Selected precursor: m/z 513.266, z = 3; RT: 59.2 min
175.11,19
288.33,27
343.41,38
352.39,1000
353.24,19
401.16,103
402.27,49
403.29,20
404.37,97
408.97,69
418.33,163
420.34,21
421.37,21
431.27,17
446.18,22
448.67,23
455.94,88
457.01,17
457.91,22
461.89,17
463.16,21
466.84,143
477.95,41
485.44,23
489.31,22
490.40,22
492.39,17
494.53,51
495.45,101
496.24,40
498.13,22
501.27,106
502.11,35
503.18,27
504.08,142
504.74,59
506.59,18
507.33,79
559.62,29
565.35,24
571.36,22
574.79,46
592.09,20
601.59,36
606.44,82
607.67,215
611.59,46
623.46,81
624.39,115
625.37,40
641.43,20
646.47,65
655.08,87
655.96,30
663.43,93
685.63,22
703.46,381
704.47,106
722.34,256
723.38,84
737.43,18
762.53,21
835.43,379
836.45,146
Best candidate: KFDSEDLPVSTATK, probability 90%
Chemical formula: C67H108N16O25
Bond coverage: 4 of 13
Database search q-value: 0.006
Order taken from the database: K1-D6, V9-S10, T11-K14
Fragment matches: 352.39 y7(2+); 408.97 y8(2+); 418.33 b7(2+); 420.34 y4; 489.31 y5-18; 606.44 y6; 703.46 y7; 704.47 y7 M+1; 722.34 b6; 723.38 b6 M+1; 835.43 b7; 836.45 b7 M+1

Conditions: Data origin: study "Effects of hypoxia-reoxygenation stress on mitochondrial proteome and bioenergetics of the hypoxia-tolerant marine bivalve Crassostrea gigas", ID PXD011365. Organism(s): Magallana gigas. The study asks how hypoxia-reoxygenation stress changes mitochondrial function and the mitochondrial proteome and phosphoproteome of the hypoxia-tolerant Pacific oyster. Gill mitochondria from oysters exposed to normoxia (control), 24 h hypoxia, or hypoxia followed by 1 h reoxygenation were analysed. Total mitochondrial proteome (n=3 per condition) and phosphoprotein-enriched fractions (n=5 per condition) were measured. Gill mitochondria isolated; total proteins separated by 1D PAGE and in-gel trypsin digested (LTQ Orbitrap Classic), or phosphoproteins enriched with Pro-Q Diamond, short 1D PAGE cleanup, in-gel digestion, StageTips; C18 nanoLC, data-dependent CID MS/MS on LTQ Orbitrap Velos. Protease used: trypsin. Method used for fragmentation: CID. Fragments were measured at unit resolution, so match them within 0.5 m/z.